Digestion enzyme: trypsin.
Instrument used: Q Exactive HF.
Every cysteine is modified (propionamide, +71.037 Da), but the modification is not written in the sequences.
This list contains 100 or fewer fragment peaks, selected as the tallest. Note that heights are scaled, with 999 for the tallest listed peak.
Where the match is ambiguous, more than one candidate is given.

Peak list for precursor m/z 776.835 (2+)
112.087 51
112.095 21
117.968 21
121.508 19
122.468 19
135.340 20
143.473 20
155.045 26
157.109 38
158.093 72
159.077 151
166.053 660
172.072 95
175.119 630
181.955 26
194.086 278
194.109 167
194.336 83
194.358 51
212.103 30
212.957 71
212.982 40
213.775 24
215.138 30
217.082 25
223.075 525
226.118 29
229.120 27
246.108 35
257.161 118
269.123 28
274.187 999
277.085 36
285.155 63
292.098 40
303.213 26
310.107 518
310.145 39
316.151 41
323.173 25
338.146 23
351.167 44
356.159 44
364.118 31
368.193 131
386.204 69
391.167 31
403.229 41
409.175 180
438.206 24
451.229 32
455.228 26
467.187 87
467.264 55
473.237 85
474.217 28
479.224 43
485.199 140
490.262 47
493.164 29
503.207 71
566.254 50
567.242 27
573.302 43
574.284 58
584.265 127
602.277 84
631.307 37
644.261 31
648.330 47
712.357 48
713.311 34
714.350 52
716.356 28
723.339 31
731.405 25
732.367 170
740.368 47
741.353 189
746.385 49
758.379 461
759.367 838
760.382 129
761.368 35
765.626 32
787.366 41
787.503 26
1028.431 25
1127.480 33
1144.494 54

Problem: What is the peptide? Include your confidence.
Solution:
1. GNLTDM[+15.9949]EPNGVVSGM[+15.9949] [0.99]

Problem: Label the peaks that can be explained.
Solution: b2-17 (155.045); y2-64 (159.077); y1 (166.053); b2 (172.072); y2 (223.075); y3-64 (246.108); a3 (257.161); int. PNG (269.123); b3 (285.155); y3-18 (292.098); y3 (310.107); int. TDM[+15.9949] (364.118); b4-18 (368.193); b4 (386.204); y4-18 (391.167); y4 (409.175); int. PNGVV (467.264); int. TDM[+15.9949]E (493.164); b6-64 (584.265); b7-64 (713.311); b11 (1144.494)